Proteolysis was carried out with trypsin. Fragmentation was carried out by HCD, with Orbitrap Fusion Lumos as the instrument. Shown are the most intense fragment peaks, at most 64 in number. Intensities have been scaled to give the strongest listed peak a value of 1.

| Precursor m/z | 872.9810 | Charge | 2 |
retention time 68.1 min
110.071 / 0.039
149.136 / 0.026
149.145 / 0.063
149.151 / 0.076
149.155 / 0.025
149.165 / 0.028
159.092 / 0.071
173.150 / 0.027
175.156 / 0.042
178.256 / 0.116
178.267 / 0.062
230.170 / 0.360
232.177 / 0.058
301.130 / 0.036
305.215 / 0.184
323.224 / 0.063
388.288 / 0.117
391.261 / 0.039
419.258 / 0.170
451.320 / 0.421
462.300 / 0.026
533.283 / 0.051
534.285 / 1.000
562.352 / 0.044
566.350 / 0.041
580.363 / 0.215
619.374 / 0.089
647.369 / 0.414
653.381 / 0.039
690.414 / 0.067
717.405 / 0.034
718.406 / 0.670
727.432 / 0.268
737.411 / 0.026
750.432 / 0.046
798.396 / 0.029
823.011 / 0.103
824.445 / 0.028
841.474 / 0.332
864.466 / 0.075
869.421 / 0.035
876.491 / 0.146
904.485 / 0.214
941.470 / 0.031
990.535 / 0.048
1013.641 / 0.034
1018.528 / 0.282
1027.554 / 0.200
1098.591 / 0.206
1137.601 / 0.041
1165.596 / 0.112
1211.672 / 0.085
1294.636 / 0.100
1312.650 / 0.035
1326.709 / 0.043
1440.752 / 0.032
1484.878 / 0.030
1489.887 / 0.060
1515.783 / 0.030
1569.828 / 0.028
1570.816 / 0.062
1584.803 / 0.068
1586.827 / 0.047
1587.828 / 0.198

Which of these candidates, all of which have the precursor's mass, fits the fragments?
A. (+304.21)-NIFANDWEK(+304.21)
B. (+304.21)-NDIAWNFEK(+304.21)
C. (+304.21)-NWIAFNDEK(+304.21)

The answer is (+304.21)-NDIAWNFEK(+304.21), option B. For the b and y ions, the match counts are 7 for A, 16 for B and 8 for C.

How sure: 0.99
Ions assigned:
m/z 159.092: W immonium
m/z 301.130: int(WN)
m/z 305.215: whole tag
m/z 391.261: a1
m/z 419.258: b1
m/z 451.320: y1
m/z 534.285: b2
m/z 562.352: y2-H2O
m/z 580.363: y2
m/z 619.374: a3
m/z 647.369: b3
m/z 690.414: a4
m/z 718.406: b4
m/z 727.432: y3
m/z 824.445: y4-NH3
m/z 841.474: y4
m/z 864.466: parent-NH3 2+
m/z 876.491: a5
m/z 904.485: b5
m/z 990.535: a6
m/z 1018.528: b6
m/z 1027.554: y5
m/z 1098.591: y6
m/z 1137.601: a7
m/z 1165.596: b7
m/z 1211.672: y7
m/z 1294.636: b8
m/z 1326.709: y8